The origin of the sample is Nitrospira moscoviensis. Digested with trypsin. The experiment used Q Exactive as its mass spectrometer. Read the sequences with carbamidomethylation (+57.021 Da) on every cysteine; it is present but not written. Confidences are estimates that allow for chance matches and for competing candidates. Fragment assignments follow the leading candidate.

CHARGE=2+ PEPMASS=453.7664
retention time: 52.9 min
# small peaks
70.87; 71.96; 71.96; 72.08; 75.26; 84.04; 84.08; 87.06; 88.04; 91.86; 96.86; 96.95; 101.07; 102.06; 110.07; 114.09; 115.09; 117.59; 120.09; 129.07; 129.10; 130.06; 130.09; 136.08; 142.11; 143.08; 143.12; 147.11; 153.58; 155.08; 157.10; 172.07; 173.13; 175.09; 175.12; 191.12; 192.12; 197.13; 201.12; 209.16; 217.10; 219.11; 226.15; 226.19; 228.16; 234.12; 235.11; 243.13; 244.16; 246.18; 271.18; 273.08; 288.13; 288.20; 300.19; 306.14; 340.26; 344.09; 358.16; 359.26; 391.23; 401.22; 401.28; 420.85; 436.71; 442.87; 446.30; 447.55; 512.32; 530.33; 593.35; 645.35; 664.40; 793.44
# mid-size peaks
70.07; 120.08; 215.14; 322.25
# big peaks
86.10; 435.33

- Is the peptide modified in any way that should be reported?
  No modification to report.

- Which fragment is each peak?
  72.08 (imm(V)), 84.04 (imm(E-H2O)), 84.08 (imm(K-NH3)), 86.10 (imm(L/I)), 102.06 (imm(E)), 120.08 (imm(F)), 129.10 (y1-H2O), 130.09 (y1-NH3), 147.11 (y1), 215.14 (a2), 243.13 (b2), 246.18 (y2), 288.13 (int(AFS-H2O)), 300.19 (int(SLV)), 306.14 (int(AFS)), 359.26 (y3), 446.30 (y4), 664.40 (y6), 793.44 (y7)

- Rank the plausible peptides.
  LEAFSLVK (almost certain, 99%)